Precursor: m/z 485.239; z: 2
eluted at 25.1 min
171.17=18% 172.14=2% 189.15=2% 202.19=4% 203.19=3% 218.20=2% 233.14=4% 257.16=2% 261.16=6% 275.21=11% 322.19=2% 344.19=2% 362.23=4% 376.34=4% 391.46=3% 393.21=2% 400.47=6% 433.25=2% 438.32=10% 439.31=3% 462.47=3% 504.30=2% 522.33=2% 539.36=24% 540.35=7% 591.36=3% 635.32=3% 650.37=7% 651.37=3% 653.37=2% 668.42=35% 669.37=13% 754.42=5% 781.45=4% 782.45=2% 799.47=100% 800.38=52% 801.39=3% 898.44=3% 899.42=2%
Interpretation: AVMETYGAK [0.99]
Modifications: none
Elemental formula: C42H68N10O14S
Theoretical neutral mass: 968.4637 Da
Explained intensity: 82%
Order not fixed by the main ion series: A8-K9
Marked peaks: 218.20 y2; 275.21 y3; 438.32 y4; 539.36 y5; 668.42 y6; 799.47 y7; 400.47 y7(2+); 898.44 y8; 171.17 b2; 257.16 y3-H2O; 650.37 y6-H2O; 781.45 y7-H2O; 439.31 y4 M+1; 540.35 y5 M+1; 669.37 y6 M+1; 800.38 y7 M+1

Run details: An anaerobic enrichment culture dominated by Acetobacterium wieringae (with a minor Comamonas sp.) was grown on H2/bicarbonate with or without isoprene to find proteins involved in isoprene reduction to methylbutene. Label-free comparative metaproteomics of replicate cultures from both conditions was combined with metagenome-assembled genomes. Recorded for this sample: organism: enrichment culture (Acetobacterium wieringae and Comamonas sp.); material: cells; medium: H2/bicarbonate minimal medium; treatment: isoprene; time: 10 days. Enzyme used for proteolysis: trypsin. For these measurements the instrument was Orbitrap Fusion Lumos and fragmentation was done by HCD. Fragment tolerance: 0.5 m/z.